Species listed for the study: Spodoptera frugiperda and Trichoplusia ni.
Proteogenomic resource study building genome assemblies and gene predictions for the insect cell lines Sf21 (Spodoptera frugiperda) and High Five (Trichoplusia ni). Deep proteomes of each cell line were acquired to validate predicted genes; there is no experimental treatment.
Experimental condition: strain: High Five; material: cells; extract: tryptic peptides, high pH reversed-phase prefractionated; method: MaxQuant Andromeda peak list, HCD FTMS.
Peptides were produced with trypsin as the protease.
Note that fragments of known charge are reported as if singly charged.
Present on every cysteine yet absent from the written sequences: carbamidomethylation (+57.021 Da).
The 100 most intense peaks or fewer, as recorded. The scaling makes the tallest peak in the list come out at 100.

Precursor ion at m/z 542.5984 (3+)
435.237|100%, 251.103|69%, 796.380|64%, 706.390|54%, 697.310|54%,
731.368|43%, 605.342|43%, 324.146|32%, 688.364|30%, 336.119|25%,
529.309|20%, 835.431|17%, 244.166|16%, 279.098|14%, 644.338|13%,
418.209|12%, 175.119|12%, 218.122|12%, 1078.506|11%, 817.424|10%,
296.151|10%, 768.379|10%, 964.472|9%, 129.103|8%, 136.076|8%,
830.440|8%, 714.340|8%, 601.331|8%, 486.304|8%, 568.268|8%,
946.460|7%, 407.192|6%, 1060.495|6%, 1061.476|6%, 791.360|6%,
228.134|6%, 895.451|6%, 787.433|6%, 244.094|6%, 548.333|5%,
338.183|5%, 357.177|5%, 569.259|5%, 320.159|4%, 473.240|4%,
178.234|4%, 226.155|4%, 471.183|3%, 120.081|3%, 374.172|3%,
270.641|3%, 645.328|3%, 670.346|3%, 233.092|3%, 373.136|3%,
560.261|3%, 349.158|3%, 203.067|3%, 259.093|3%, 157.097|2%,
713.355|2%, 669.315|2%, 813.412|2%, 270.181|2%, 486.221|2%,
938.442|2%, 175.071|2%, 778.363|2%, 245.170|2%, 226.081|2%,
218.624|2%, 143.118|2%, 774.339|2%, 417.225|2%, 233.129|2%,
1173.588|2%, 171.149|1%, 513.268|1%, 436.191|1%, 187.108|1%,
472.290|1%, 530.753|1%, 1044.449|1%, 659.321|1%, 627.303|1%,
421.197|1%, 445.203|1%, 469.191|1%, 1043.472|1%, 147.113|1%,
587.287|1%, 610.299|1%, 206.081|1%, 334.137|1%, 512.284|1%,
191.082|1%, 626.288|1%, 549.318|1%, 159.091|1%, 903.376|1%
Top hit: DYGVLNEETGIPYR
Confidence: 99%
Not ruled out: none
PTMs: none | Molecular formula: C72H108N18O25 | Precursor mass error: +0.0 ppm | Backbone bonds with an ion: 9 of 13 | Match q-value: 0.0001 | Taxon: Trichoplusia ni | Residues the ladder does not order: D1-Y2, V4-N6, G10-I11
Peaks accounted for: 175.12 is y1, 338.18 is y2, 435.24 is y3, 218.12 is y3²⁺, 605.34 is y5, 706.39 is y6, 835.43 is y7, 964.47 is y8, 279.10 is b2, 336.12 is b3, 791.36 is b7, 417.23 is y3-H2O, 418.21 is y3-NH3, 817.42 is y7-H2O, 946.46 is y8-H2O, 530.75 is y9-H2O²⁺, 1173.59 is y10-H2O, 774.34 is b7-NH3, 903.38 is b8-NH3, 251.10 is a2, 129.10 is GV-CO internal, 157.10 is GV internal, 226.08 is NE-H2O internal, 228.13 is LN internal, 244.09 is NE internal, 259.09 is EE internal, 270.18 is GVL internal, 320.16 is YGV internal, 357.18 is LNE internal, 373.14 is NEE internal, 486.22 is LNEE internal, 136.08 is imm Y, 218.62 is y3²⁺ 13C